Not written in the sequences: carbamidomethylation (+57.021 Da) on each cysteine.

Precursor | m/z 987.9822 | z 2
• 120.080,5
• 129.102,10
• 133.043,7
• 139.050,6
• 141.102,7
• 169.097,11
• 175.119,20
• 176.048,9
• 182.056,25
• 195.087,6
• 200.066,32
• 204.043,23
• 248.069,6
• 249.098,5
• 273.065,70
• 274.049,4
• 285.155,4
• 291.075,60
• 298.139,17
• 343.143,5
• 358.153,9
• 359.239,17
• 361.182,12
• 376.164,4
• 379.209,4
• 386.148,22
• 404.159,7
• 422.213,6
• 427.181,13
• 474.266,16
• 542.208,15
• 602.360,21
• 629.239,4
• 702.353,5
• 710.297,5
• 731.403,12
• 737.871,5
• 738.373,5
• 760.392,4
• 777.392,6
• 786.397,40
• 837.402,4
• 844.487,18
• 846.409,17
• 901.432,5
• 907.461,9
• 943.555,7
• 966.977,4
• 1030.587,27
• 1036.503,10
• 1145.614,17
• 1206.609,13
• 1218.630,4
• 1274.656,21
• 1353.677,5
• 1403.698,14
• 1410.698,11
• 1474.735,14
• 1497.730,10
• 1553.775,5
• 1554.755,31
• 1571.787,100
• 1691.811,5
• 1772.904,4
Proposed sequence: [Carbamyl]-CSLPAEEDSVLEKLGER (confident)
Formula: C81H135N23O32S | Monoisotopic mass: 1973.9364 Da | Precursor mass error: +6.8 ppm | Bonds covered: 15 of 16 | Species: Homo sapiens | Residues whose order the peaks leave open: G15-E16
Peak labels:
immonium C(cam)	133.043
internal PA-CO	141.102
internal PA	169.097
y1	175.119
a1	176.048
b1	204.043
b2-H2O	273.065
b2	291.075
internal PAE	298.139
y3	361.182
a3	376.164
b3-H2O	386.148
b3	404.159
internal PAEE	427.181
y4	474.266
internal PAEED	542.208
y5	602.360
internal PAEEDS	629.239
y12^2	702.353
y6	731.403
y13^2	737.871
y13^2 M+1	738.373
y14-H2O^2	777.392
y14^2	786.397
y7	844.487
y8	943.555
y9	1030.587
y10	1145.614
y11	1274.656
y12	1403.698
y13	1474.735
y14-H2O	1553.775
y14-NH3	1554.755
y14	1571.787

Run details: The sample comes from Homo sapiens. The sample: clinical group: histologically normal; time: fetal; material: testis; extract: basic reversed-phase peptide fractionation; method: basic reversed-phase fractionation, LTQ Orbitrap Elite; fraction: 27. The protein sample was treated with trypsin for digestion. The spectra were recorded with HCD fragmentation.